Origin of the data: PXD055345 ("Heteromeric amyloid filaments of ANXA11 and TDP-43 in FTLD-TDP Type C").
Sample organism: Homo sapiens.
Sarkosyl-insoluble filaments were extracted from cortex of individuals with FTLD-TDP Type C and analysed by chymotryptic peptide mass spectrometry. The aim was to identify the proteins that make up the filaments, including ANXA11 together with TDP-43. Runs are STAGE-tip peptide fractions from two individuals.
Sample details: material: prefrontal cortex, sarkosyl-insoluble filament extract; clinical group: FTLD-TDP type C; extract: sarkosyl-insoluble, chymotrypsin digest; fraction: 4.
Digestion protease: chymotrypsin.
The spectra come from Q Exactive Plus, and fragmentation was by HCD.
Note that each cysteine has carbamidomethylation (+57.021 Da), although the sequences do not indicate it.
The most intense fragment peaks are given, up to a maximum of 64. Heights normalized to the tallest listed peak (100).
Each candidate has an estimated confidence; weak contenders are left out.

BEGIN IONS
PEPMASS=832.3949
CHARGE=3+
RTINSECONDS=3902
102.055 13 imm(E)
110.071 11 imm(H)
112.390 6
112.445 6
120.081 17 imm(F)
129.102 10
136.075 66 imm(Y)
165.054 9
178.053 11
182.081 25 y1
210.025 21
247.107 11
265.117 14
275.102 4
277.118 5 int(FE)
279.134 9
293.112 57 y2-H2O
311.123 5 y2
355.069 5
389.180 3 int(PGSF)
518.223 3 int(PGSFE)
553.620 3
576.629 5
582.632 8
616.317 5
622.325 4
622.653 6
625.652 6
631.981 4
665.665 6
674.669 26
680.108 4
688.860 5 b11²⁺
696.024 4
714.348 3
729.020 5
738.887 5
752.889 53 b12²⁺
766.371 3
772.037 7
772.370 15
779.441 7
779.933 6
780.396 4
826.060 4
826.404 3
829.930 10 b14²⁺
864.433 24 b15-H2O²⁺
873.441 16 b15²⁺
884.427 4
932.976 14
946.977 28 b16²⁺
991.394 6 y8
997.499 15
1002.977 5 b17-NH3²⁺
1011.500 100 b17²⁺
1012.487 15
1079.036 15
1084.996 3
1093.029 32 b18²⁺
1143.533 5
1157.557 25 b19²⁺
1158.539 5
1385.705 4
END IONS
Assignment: HKEREQPPRFAQPGSFEYEY
Est. probability: 0.90
Mods: none; Formula: C113H159N31O34; Monoisotopic mass: 2494.1666 Da; Precursor error: -1.5 ppm; Matched intensity: 61%; Backbone bonds with an ion: 8 of 19; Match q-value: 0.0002; Organism: Homo sapiens; Measured neutral mass: 2494.163 Da